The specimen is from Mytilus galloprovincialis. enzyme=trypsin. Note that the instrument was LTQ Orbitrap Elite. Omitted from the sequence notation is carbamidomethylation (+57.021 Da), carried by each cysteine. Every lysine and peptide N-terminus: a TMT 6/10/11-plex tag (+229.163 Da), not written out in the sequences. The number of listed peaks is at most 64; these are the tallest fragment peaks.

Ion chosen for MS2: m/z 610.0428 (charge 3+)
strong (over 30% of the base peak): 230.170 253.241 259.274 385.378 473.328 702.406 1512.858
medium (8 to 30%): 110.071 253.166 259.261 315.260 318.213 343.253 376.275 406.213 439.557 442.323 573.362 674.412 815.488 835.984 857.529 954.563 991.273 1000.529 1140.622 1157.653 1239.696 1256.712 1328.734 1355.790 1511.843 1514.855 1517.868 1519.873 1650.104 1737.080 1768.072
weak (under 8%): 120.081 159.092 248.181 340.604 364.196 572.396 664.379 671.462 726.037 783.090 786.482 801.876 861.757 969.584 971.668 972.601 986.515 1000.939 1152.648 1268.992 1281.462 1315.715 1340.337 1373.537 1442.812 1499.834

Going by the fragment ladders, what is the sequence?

The precursor ion at m/z 610.0428 carries charge 3+, so its neutral mass is 1827.107 Da.

From the C-terminus, the y series, with water plus one proton (19.018) as its origin:
y1 376.275: +357.257 = K(+229.16)
y2 473.328: +97.053 = P
y3 572.396: +99.068 = V
y4 671.462: +99.066 = V
y(n) 857.529: +186.067 = a gap (could be W, or A + D, or E + G, in either order)
Step from the last y ion to MH+: 970.58 = residues not identified by this step

For the b series, read from the N-terminus and start from a proton (1.007):
b1 343.253: +342.246 = L/I with the terminal +229.16
b2 442.323: +99.070 = V
b3 573.362: +131.039 = M
b4 702.406: +129.044 = E
b5 815.488: +113.082 = L/I
b(n) 1157.653: +342.165 = a gap (could be R + W, in either order)
b(n) 1256.712: +99.059 = V
b(n) 1355.790: +99.078 = V
Spacing between the final b ion and MH+ minus water: 454.31 = a gap (could be K(+229.16) + P, in either order)

b 815.488 plus y 857.529 differs from the neutral mass plus two protons by 156.10 = R

Putting the steps together: LVMELR[186.067]VVPK. This is not a full sequence. L is written for L/I.

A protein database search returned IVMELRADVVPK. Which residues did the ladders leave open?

186.067: AD, 186.064 by calculation
Calculated mass 1827.106 Da; observed 1827.107 Da.

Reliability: almost certain, 99%
What each peak is:
cleaved tag: 230.170
a1: 315.260
b1: 343.253
y1: 376.275
b2: 442.323
y2: 473.328
y3: 572.396
b3: 573.362
y4: 671.462
a4: 674.412
b4: 702.406
b5: 815.488
y6: 857.529
b6-17: 954.563
b8-17: 1140.622
b8: 1157.653
b9-17: 1239.696
b9: 1256.712
b10: 1355.790